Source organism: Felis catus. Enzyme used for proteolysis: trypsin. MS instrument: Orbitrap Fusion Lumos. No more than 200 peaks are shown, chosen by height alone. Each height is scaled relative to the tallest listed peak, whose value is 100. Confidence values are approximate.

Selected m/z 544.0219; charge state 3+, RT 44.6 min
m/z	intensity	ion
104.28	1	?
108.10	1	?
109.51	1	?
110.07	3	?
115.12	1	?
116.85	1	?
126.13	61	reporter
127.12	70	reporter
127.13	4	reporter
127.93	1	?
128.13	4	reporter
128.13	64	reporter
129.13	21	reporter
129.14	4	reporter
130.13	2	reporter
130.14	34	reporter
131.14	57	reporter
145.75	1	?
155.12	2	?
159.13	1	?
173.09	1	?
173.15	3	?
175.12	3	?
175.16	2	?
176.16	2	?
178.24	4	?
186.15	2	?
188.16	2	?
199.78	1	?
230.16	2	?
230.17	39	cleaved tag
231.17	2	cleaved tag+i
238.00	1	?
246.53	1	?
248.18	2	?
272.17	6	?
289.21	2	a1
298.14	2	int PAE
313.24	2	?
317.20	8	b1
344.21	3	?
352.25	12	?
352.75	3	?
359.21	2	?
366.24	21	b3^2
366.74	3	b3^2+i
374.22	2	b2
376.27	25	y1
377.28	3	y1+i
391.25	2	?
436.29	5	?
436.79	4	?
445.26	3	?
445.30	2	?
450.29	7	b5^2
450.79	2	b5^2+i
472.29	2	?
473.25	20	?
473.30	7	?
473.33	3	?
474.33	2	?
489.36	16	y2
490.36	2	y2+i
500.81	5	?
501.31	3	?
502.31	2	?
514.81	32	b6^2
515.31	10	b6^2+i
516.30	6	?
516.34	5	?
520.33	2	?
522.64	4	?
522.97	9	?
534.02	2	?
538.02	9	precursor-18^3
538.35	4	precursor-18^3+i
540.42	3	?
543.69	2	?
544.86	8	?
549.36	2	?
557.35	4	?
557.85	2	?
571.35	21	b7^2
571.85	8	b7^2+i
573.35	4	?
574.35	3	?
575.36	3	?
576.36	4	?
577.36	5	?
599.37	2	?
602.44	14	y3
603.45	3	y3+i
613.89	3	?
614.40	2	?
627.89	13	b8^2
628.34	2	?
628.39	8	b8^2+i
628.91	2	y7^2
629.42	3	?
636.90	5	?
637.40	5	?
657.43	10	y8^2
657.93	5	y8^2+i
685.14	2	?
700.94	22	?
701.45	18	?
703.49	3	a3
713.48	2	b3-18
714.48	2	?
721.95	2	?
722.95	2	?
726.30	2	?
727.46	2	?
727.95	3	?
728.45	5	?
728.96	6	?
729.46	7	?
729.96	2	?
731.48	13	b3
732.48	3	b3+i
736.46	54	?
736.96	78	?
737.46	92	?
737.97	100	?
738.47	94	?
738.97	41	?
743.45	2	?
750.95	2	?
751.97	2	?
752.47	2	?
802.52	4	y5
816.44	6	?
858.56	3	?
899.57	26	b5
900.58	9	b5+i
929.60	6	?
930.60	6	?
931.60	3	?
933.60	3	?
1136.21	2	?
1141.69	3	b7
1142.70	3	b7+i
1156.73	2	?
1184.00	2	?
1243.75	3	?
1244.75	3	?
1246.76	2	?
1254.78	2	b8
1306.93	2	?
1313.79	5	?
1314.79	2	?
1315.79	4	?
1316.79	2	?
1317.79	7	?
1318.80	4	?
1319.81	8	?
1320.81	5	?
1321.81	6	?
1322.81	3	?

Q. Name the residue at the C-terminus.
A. Lysine, K.

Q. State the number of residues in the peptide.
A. It contains 9 residues.

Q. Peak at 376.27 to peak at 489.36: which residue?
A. The gap comes to 113.09. The residue that fits is leucine or isoleucine (L/I), residue mass 113.08.

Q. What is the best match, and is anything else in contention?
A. [TMT6plex]-SGK[TMT6plex]PAELLK[TMT6plex], near certain, 99%

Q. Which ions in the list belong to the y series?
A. y1, y2, y3, y5, y7 and y8.

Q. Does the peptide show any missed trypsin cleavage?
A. No missed cleavages.